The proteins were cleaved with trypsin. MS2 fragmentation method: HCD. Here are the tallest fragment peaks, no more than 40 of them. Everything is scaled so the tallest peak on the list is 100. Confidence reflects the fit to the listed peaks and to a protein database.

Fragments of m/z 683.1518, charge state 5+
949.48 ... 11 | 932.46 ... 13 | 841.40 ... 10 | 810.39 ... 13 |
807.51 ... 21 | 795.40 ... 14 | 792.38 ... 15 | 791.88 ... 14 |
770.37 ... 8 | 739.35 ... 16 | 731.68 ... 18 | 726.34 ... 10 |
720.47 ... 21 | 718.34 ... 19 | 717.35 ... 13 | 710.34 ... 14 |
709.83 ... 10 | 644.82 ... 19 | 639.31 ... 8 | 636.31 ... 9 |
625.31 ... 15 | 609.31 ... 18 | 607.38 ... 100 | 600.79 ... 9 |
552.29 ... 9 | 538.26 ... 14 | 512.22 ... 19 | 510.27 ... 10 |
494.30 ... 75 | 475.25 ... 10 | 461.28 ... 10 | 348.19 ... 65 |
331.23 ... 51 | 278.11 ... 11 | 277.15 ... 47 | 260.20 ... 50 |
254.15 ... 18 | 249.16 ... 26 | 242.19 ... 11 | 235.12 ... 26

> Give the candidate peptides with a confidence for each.
LSAEHGSLHK[+43.0058]NAM[+15.9949]FVPHYNLNANSIIYALK
Conf.: very likely

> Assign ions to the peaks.
int. PH	235.12
y2-18	242.19
int. IY-28	249.16
b3-18	254.15
y2	260.20
int. IY	277.15
int. YN	278.11
y3	331.23
int. IYA	348.19
y8^2	461.28
y4	494.30
a5	510.27
int. PHYN	512.22
b5	538.26
b10^2	552.29
b11-17^2	600.79
y5	607.38
b11^2	609.31
int. PHYNL	625.31
b12-17^2	636.31
b17^3	639.31
b12^2	644.82
b13-17^2	709.83
b13-17^2+i	710.34
b13^2	718.34
y6	720.47
b19^3	731.68
int. PHYNLN	739.35
b14^2	791.88
b14^2+i	792.38
b8	795.40
b15^2	841.40
b9	932.46

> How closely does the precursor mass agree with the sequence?
+0.9 ppm, based on a calculated m/z of 683.1512.

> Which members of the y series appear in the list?
y2, y3, y4, y5, y6 and y8.

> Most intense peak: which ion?
That's y5 at m/z 607.38, in other words the last 5 residues (IYALK), charge 1+.

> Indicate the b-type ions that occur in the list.
b5, b8, b9, b10, b11, b12, b13, b14, b15, b17 and b19.